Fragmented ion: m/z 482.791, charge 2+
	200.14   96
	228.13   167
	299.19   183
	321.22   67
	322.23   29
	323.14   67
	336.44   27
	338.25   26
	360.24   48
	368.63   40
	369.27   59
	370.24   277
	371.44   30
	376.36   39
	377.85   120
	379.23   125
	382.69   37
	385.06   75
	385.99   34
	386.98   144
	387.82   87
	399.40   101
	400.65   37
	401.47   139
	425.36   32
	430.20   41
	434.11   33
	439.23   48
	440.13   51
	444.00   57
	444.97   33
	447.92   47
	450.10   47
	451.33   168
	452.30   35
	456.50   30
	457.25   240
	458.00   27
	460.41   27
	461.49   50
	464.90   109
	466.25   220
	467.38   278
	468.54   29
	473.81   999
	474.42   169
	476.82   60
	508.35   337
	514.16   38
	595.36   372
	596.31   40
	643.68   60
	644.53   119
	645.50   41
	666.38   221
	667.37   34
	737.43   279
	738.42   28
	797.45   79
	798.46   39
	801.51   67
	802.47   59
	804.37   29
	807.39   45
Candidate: NIAASGK[+304.2071]
How sure: very high, 99%
Modifications: a TMTpro tag on K7
Formula: C35[13C]7H74N10[15N]2O13
Theoretical neutral mass: 963.5674 Da
Organism: Homo sapiens
Residues whose order the peaks leave open: N1-I2
Interpreted peaks:
	200.14   96 a2+
	228.13   167 b2+
	299.19   183 b3+
	321.22   67 none
	322.23   29 none
	323.14   67 none
	336.44   27 none
	338.25   26 none
	360.24   48 none
	368.63   40 none
	369.27   59 none
	370.24   277 b4+
	371.44   30 b4+ iso1
	376.36   39 none
	377.85   120 none
	379.23   125 none
	382.69   37 none
	385.06   75 none
	385.99   34 none
	386.98   144 none
	387.82   87 none
	399.40   101 none
	400.65   37 none
	401.47   139 none
	425.36   32 none
	430.20   41 none
	434.11   33 none
	439.23   48 b5-H2O+
	440.13   51 b5-NH3+
	444.00   57 none
	444.97   33 none
	447.92   47 none
	450.10   47 none
	451.33   168 y1+
	452.30   35 y1+ iso1
	456.50   30 none
	457.25   240 b5+
	458.00   27 none
	460.41   27 none
	461.49   50 none
	464.90   109 none
	466.25   220 none
	467.38   278 none
	468.54   29 none
	473.81   999 precursor-H2O++
	474.42   169 none
	476.82   60 none
	508.35   337 y2+
	514.16   38 none
	595.36   372 y3+
	596.31   40 y3+ iso1
	643.68   60 none
	644.53   119 none
	645.50   41 none
	666.38   221 y4+
	667.37   34 y4+ iso1
	737.43   279 y5+
	738.42   28 y5+ iso1
	797.45   79 none
	798.46   39 none
	801.51   67 none
	802.47   59 none
	804.37   29 none
	807.39   45 none

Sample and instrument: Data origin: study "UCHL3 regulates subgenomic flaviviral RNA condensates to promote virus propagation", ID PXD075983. The sample material stems from Homo sapiens. Digest: trypsin. The mass spectrometer used was Q Exactive HF, with CID as the fragmentation method. Expect fragment mass errors of up to 0.5 m/z.